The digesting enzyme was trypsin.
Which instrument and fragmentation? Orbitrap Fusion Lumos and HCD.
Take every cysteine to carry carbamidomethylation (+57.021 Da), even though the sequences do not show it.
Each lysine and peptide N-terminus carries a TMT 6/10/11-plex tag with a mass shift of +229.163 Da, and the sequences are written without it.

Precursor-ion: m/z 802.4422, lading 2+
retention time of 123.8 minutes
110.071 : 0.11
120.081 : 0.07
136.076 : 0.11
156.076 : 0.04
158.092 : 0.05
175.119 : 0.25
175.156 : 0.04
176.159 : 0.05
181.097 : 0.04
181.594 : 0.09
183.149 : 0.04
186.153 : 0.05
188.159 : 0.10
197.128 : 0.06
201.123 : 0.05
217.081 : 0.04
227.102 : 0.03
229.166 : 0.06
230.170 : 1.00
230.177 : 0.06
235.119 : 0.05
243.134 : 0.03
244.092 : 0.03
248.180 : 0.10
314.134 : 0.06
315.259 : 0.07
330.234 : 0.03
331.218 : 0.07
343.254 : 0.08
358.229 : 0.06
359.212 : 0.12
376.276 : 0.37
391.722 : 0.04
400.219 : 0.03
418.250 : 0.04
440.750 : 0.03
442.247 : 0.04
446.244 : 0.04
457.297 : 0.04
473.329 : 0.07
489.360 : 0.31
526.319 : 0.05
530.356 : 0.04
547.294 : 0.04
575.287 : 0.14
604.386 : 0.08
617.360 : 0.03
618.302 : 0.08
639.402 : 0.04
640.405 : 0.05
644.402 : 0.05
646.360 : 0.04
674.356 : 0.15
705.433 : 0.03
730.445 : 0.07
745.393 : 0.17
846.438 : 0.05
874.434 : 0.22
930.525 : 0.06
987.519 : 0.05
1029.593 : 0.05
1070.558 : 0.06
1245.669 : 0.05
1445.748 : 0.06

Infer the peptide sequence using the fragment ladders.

Converting the precursor at m/z 802.4422 (2+) to neutral mass gives 1602.870 Da.

For the y series, read from the C-terminus and start from water plus a proton (19.018):
y1 175.119: +156.101 = R
y ion 617.360: +442.241 = a gap, left open
y ion 730.445: +113.085 = L/I
y ion 930.525: +200.080 = maybe A + E; order not shown
y ion 1029.593: +99.068 = V
y ion 1245.669: +216.076 = maybe D + T, or E + S; order not shown
Step from the final y ion to the whole peptide (MH+): 358.21 = E with the terminal +229.16

b ions: N-terminus first, starting mass one proton (1.007):
b1 359.212: +358.205 = E with the terminal +229.16
b2 446.244: +87.032 = S
b3 575.287: +129.043 = E
b4 674.356: +99.069 = V
b5 745.393: +71.037 = A
b6 874.434: +129.041 = E
b7 987.519: +113.085 = L/I

Combined: ESEVAEL<gap 442.241>R. These steps give only the mass of each gap. I and L are not distinguished.

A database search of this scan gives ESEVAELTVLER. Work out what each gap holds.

442.241: TVLE, 442.243 by calculation
The whole peptide comes to 1602.867 Da, against 1602.870 measured.

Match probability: 0.99
Fragment assignments:
ion	m/z
y1	175.119
y5	617.360
y6	730.445
y8	930.525
y9	1029.593
y11	1245.669
b1	359.212
b2	446.244
b3	575.287
b4	674.356
b5	745.393
b6	874.434
b7	987.519
y1-NH3	158.092
y3-NH3	400.219
b8-H2O	1070.558
a1	331.218
a2	418.250
a3	547.294
a4	646.360
a6	846.438
whole tag	230.170